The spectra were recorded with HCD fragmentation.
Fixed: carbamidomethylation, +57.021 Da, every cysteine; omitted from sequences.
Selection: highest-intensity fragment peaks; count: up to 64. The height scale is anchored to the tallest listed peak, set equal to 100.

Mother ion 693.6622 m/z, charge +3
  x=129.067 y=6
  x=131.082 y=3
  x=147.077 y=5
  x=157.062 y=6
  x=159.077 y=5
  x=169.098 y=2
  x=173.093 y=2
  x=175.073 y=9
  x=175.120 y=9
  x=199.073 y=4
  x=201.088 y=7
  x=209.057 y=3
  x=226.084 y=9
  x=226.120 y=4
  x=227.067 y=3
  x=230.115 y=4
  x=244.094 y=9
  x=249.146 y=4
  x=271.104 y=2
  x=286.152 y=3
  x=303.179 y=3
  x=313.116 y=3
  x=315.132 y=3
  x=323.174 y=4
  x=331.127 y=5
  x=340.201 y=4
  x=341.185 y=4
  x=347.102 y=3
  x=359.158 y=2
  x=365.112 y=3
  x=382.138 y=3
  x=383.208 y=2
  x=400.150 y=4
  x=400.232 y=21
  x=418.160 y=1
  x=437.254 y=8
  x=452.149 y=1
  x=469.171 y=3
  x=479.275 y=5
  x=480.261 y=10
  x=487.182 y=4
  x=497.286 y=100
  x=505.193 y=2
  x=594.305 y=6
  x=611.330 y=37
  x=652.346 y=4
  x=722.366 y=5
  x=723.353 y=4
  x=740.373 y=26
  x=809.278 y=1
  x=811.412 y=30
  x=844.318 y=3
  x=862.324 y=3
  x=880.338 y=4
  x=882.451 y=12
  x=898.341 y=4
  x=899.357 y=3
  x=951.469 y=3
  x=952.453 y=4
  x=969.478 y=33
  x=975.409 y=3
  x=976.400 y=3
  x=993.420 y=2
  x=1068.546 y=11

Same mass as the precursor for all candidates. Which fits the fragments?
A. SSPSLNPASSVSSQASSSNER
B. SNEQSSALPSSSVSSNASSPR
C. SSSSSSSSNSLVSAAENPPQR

(C)
For the b and y ions, the match counts are 3 for A, 2 for B and 13 for C.

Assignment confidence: secure
Assigned peaks: [(131.082, "internal SA-CO"), (147.077, "a(2)"), (157.062, "b(2)-H2O"), (159.077, "internal SA"), (173.093, "internal AE-CO"), (175.073, "b(2)"), (175.120, "y(1)"), (201.088, "internal AE"), (226.120, "internal PQ"), (230.115, "internal SAA"), (244.094, "b(3)-H2O"), (249.146, "y(4)²⁺"), (286.152, "y(2)-NH3"), (303.179, "y(2)"), (315.132, "internal AEN"), (323.174, "internal PPQ"), (331.127, "b(4)-H2O"), (359.158, "internal SAAE"), (383.208, "y(3)-NH3"), (400.232, "y(3)"), (418.160, "b(5)-H2O"), (479.275, "y(4)-H2O"), (480.261, "y(4)-NH3"), (497.286, "y(4)"), (505.193, "b(6)-H2O"), (594.305, "y(5)-NH3"), (611.330, "y(5)"), (722.366, "y(6)-H2O"), (723.353, "y(6)-NH3"), (740.373, "y(6)"), (811.412, "y(7)"), (880.338, "b(10)-H2O"), (882.451, "y(8)"), (898.341, "b(10)"), (951.469, "y(9)-H2O"), (952.453, "y(9)-NH3"), (969.478, "y(9)"), (993.420, "b(11)-H2O"), (1068.546, "y(10)")]